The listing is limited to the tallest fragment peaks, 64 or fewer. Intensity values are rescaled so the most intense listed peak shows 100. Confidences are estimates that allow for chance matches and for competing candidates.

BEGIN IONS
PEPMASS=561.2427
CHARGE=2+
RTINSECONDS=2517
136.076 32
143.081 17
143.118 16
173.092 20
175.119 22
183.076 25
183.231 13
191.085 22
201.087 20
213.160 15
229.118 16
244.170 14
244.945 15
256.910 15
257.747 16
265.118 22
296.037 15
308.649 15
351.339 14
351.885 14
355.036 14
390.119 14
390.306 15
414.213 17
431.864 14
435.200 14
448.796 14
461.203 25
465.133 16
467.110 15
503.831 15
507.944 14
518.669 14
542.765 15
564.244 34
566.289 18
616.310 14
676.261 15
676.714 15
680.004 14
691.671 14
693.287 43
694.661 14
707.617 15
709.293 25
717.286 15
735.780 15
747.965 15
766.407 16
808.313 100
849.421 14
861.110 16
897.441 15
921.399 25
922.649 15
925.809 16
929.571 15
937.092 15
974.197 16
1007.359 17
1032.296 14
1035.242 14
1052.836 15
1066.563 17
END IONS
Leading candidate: EAIDEEMER (confidence 0.99)
Modified residues: none | Error: +0.2 ppm | Matched intensity: 29% | Cleavages seen: 6 of 8 | From protein: pyruvate dehydrogenase (acetyl-transferring) (CHLRE_03g194200v5, A0A2K3DYL5) | Residues: 51-59 | Species: Chlamydomonas reinhardtii | Precursor neutral mass: 1120.471 Da
Fragment ions: 173.092 a2+, 175.119 y1+, 183.076 b2-H2O+, 201.087 b2+, 435.200 y3+, 461.203 y7++, 564.244 y4+, 676.261 y5-NH3+, 693.287 y5+, 808.313 y6+, 921.399 y7+

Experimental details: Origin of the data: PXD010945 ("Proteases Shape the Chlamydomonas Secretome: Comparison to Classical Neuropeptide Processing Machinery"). Taxonomy: Chlamydomonas reinhardtii. Recorded for this sample: material: soluble secretome of mating gametes; extract: SDS-PAGE gel slice, tryptic digest. The protease used was trypsin. These spectra were measured on Orbitrap Fusion.